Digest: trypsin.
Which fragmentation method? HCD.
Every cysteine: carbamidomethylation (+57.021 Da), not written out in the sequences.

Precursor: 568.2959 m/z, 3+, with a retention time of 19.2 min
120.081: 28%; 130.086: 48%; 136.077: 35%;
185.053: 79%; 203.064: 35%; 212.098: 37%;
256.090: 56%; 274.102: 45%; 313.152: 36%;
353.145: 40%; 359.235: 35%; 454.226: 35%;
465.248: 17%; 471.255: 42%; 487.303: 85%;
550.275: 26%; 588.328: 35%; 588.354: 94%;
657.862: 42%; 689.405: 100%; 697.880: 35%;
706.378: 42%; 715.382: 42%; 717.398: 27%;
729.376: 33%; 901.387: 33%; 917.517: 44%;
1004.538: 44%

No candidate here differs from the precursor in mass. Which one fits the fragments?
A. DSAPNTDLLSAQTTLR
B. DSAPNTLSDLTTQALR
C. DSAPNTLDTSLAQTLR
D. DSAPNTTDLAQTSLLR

Answer: B (DSAPNTLSDLTTQALR). Totals of matched b and y ions: 4 for A, 10 for B, 5 for C and 3 for D.

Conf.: 99%
Annotation: 185.053 [b2-H2O+] | 203.064 [b2+] | 256.090 [b3-H2O+] | 274.102 [b3+] | 313.152 [int PNT] | 353.145 [b4-H2O+] | 359.235 [y3+] | 487.303 [y4+] | 588.354 [y5+] | 657.862 [y12-H2O++] | 689.405 [y6+] | 706.378 [y13-H2O++] | 715.382 [y13++] | 901.387 [b9+] | 917.517 [y8+] | 1004.538 [y9+]